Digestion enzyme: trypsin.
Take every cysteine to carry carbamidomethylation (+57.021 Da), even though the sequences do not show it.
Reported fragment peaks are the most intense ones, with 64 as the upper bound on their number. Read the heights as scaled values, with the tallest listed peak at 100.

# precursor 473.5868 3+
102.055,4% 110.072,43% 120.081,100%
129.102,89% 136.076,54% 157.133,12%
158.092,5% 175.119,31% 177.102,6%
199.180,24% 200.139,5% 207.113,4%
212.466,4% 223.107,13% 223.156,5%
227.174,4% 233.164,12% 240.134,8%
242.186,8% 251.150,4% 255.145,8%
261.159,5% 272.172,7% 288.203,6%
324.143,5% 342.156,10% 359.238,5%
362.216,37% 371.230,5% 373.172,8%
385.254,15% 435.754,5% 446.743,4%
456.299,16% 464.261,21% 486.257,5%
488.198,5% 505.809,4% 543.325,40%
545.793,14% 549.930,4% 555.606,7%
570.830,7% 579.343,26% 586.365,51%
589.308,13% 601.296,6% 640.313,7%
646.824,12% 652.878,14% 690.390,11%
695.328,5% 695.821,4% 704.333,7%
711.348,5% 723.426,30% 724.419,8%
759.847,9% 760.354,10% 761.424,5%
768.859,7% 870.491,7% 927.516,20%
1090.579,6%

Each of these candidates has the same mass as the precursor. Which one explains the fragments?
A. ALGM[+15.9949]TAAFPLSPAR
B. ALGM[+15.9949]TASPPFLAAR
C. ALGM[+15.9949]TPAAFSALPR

The peptide is ALGM[+15.9949]TPAAFSALPR (C). Matches among the b and y ions: 3 for A, 2 for B and 8 for C.

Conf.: very strong, 99%
Fragment annotation:
mz,ion
120.081,immonium F
157.133,a2
158.092,y1-NH3
175.119,y1
240.134,int. PAA
255.145,y2-NH3
272.172,y2
385.254,y3
456.299,y4
543.325,y5
589.308,y11(2+)
640.313,b7-H2O
690.390,y6
711.348,b8-H2O
761.424,y7
Likely also present: LLKEDDSYGFHLNAIR (4+), giving b2 227.174, y2 288.203, y3 359.238, y5 586.365, y6 723.426, y7 870.491, y8 927.516, y9 1090.579